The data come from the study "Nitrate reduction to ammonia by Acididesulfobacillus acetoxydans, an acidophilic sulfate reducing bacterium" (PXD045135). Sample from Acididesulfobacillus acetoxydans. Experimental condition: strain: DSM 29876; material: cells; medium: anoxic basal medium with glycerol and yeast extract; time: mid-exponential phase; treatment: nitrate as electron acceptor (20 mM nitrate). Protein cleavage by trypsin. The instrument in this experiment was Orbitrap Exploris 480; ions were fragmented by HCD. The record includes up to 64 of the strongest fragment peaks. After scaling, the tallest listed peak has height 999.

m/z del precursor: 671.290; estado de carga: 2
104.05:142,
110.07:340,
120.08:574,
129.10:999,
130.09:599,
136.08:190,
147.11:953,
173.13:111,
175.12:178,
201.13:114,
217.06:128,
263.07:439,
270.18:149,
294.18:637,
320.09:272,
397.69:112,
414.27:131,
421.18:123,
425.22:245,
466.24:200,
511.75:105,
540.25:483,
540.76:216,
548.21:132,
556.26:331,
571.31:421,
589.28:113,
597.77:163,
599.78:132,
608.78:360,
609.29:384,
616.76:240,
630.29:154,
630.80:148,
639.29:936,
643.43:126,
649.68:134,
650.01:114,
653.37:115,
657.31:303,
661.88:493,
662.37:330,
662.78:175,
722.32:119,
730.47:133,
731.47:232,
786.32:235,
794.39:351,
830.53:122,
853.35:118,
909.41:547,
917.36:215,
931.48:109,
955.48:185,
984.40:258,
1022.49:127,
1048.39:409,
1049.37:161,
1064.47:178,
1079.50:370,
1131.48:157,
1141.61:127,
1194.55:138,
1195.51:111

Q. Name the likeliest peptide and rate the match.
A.
1. M[Oxidation]DGLDHTMMFK [secure, 99%]

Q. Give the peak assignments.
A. {"129.10": "y1-H2O", "147.11": "y1", "639.29": "y5-H2O", "294.18": "y2", "130.09": "y1-NH3", "120.08": "immonium F", "909.41": "y7", "540.25": "y9^2", "263.07": "b2", "1048.39": "b9", "1079.50": "y9", "794.39": "y6", "110.07": "immonium H", "556.26": "y4", "657.31": "y5", "320.09": "b3", "984.40": "b9-CH4SO", "425.22": "y3", "786.32": "b7", "917.36": "b8", "662.78": "precursor-NH3^2", "597.77": "y10^2", "104.05": "immonium M", "1194.55": "y10", "548.21": "b5", "1022.49": "y8", "722.32": "b7-CH4SO", "397.69": "y6^2", "511.75": "y8^2"}

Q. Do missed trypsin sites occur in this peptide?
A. Missed cleavages: none.